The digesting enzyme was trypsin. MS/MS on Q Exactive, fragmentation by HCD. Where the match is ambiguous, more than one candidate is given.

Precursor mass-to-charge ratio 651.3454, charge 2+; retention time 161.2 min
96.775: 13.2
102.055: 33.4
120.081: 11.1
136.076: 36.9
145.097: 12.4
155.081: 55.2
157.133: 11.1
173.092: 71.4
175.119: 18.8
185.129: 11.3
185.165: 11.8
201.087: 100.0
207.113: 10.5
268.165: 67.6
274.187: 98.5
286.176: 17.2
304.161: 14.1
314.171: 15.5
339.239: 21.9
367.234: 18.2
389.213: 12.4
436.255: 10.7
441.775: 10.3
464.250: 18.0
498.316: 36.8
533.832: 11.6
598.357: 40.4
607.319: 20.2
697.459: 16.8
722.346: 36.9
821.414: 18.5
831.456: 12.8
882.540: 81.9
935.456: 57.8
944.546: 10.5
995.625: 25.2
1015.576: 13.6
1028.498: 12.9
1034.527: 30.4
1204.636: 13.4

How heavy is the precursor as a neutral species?
Result 1300.676 Da; calc: (m/z − 1.00728) × 2.

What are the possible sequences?
* PGLVNVDFADVR	confident

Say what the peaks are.
175.119 (y(1)), 274.187 (y(2)), 389.213 (y(3)), 607.319 (y(5)), 722.346 (y(6)), 821.414 (y(7)), 935.456 (y(8)), 1034.527 (y(9)), 1204.636 (y(11)), 155.081 (b(2)), 268.165 (b(3)), 367.234 (b(4)), 1028.498 (b(10)), 464.250 (b(5)-NH3), 339.239 (a(4)), 120.081 (Imm-F)